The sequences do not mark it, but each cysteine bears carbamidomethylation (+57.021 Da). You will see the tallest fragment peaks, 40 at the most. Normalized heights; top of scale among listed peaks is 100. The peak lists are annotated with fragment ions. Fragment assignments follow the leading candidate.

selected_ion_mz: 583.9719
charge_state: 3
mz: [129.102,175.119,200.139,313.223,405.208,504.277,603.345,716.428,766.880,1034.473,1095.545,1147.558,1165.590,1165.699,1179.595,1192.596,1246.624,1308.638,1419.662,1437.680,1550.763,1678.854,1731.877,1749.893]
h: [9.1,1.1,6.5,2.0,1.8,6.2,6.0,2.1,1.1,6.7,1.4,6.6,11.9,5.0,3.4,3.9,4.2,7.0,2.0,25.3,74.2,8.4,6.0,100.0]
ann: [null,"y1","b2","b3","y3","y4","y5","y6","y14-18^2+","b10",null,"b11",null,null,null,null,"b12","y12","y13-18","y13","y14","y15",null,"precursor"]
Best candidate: AKIEESPGAELVVTER with a sodium ion in place of a proton (+21.982 Da); the site is not settled
Match probability: 90%
From protein: Programmed cell death protein 1 (Pdcd1, Q02242) | Residues: 132-147 | Species: Mus musculus | Neutral mass: 1748.894 Da

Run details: Organism of origin: Mus musculus. Experimental condition: material: CD4+ effector T cells; extract: Strep-Tactin affinity purification of PD-1 complexes. The proteins were cleaved with trypsin. Acquired on Orbitrap Fusion Lumos. Where isotope peaks gave a fragment's charge, it was converted to its singly charged m/z.